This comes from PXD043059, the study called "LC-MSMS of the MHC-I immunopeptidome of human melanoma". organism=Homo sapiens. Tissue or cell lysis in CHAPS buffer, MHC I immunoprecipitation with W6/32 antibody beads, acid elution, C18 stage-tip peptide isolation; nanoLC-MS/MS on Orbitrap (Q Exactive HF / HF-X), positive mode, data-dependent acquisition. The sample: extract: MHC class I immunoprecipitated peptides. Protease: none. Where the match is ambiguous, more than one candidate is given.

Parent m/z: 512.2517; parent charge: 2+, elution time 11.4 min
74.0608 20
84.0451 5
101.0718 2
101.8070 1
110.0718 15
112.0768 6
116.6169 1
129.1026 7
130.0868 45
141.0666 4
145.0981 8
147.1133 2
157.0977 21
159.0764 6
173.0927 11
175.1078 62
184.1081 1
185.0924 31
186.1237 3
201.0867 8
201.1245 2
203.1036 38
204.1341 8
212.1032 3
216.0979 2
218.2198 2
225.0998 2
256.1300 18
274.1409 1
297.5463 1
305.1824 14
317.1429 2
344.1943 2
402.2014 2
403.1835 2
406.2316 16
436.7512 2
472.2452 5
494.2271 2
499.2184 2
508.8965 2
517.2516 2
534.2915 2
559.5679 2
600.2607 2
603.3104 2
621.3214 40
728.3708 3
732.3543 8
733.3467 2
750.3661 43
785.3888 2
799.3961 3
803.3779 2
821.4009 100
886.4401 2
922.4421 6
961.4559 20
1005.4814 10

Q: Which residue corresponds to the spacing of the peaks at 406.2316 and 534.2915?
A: The residue mass of glutamine (Q) is 128.0586, which matches the gap of 128.0599.

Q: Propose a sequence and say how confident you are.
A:
#1 TTAESQTTGK | 99%

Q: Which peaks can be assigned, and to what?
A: 74.0608 = a1, 84.0451 = E-H2O immonium, 101.0718 = Q immonium, 129.1026 = y1-H2O, 130.0868 = y1-NH3, 141.0666 = internal TG-H2O, 145.0981 = internal TA-CO, 147.1133 = y1, 159.0764 = internal TG, 173.0927 = internal TA, 175.1078 = a2, 185.0924 = b2-H2O, 186.1237 = y2-H2O, 201.0867 = internal AE, 203.1036 = b2, 204.1341 = y2, 216.0979 = internal SQ, 256.1300 = b3-H2O, 274.1409 = b3, 305.1824 = y3, 402.2014 = y8-H2O++, 403.1835 = b4, 406.2316 = y4, 534.2915 = y5, 600.2607 = b6-H2O, 603.3104 = y6-H2O, 621.3214 = y6, 732.3543 = y7-H2O, 733.3467 = y7-NH3, 750.3661 = y7, 821.4009 = y8, 922.4421 = y9

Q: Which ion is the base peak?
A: The peak at m/z 821.4009 is the ion y8, which here means the last 8 residues (AESQTTGK), charge 1+.

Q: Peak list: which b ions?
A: b2, b3 and b4.